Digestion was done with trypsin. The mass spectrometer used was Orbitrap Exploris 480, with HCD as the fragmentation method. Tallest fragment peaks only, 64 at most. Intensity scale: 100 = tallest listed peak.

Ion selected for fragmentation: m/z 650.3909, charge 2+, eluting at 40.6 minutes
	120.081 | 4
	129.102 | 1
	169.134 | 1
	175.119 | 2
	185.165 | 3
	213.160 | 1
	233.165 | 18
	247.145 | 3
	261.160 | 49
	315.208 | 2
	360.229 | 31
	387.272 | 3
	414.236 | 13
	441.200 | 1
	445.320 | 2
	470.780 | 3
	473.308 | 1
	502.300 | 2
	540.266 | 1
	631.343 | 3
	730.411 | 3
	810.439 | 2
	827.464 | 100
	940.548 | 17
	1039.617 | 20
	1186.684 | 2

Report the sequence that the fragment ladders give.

A neutral mass of 1298.767 Da follows from the precursor at m/z 650.3909 with charge 2+.

Reading from the C-terminal end, the y series starts at water plus a proton (19.018):
y1 175.119: +156.101 = R
y3 387.272: +212.153 = a gap consistent with L/I + V
y4 502.300: +115.028 = D
y5 631.343: +129.043 = E
y6 730.411: +99.068 = V
y7 827.464: +97.053 = P
y8 940.548: +113.084 = L/I
y9 1039.617: +99.069 = V
y10 1186.684: +147.067 = F
From the end of the y ladder to the whole peptide (MH+): 113.09 = L/I

Beginning at a proton (1.007), read the b ions from the N-terminus:
b2 261.160: +260.153 = a gap consistent with F + L/I
b3 360.229: +99.069 = V

Sequence with mass gaps: LFVLPVED<gap 212.153>R. Each L may be isoleucine.

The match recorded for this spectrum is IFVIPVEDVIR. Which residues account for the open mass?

VI weighs 212.152, for the gap of 212.153.
Its calculated mass is 1298.760 Da, and the precursor gives 1298.767.

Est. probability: 0.99
Matched peaks: 175.119 (y1); 387.272 (y3); 502.300 (y4); 631.343 (y5); 730.411 (y6); 827.464 (y7); 414.236 (y7²⁺); 940.548 (y8); 470.780 (y8²⁺); 1039.617 (y9); 1186.684 (y10); 261.160 (b2); 360.229 (b3); 810.439 (y7-NH3); 233.165 (a2); 185.165 (internal-VI-CO); 213.160 (internal-VI); 247.145 (internal-FV); 441.200 (internal-PVED); 540.266 (internal-PVEDV); 120.081 (F immonium)